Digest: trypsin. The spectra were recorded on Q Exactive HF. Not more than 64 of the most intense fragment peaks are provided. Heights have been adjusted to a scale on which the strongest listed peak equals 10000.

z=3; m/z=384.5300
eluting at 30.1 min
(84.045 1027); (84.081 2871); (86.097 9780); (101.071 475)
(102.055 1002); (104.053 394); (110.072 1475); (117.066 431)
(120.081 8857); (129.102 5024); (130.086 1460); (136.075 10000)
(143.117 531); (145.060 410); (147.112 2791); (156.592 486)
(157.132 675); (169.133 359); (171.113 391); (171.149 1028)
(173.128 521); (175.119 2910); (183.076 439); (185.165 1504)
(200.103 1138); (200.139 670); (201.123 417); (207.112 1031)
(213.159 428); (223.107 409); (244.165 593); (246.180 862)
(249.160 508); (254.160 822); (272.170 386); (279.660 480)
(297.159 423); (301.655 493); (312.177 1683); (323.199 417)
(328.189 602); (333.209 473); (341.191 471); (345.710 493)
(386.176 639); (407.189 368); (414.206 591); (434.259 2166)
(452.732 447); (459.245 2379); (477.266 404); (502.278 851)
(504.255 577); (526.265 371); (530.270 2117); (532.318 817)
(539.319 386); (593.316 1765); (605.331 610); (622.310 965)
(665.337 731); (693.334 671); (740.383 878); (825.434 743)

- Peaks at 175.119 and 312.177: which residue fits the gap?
  Here the gap is 137.058, a match for histidine (H) with its residue mass of 137.059.

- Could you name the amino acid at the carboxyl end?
  That is arginine (R).

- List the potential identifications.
  RPEFYFHR
How sure: high

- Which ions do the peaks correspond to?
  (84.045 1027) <imm. E-18>; (84.081 2871) <none>; (86.097 9780) <none>; (101.071 475) <none>
(102.055 1002) <imm. E>; (104.053 394) <none>; (110.072 1475) <imm. H>; (117.066 431) <none>
(120.081 8857) <imm. F>; (129.102 5024) <none>; (130.086 1460) <none>; (136.075 10000) <imm. Y>
(143.117 531) <none>; (145.060 410) <none>; (147.112 2791) <none>; (156.592 486) <y2^2>
(157.132 675) <none>; (169.133 359) <none>; (171.113 391) <none>; (171.149 1028) <none>
(173.128 521) <none>; (175.119 2910) <y1>; (183.076 439) <none>; (185.165 1504) <none>
(200.103 1138) <none>; (200.139 670) <none>; (201.123 417) <none>; (207.112 1031) <none>
(213.159 428) <none>; (223.107 409) <none>; (244.165 593) <none>; (246.180 862) <none>
(249.160 508) <none>; (254.160 822) <b2>; (272.170 386) <none>; (279.660 480) <none>
(297.159 423) <none>; (301.655 493) <none>; (312.177 1683) <y2>; (323.199 417) <none>
(328.189 602) <none>; (333.209 473) <none>; (341.191 471) <none>; (345.710 493) <none>
(386.176 639) <none>; (407.189 368) <none>; (414.206 591) <none>; (434.259 2166) <none>
(452.732 447) <none>; (459.245 2379) <y3>; (477.266 404) <none>; (502.278 851) <a4>
(504.255 577) <none>; (526.265 371) <none>; (530.270 2117) <b4>; (532.318 817) <none>
(539.319 386) <none>; (593.316 1765) <none>; (605.331 610) <none>; (622.310 965) <y4>
(665.337 731) <a5>; (693.334 671) <b5>; (740.383 878) <none>; (825.434 743) <none>

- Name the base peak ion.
  Peak m/z 136.075 -> imm. Y: the immonium ion of tyrosine.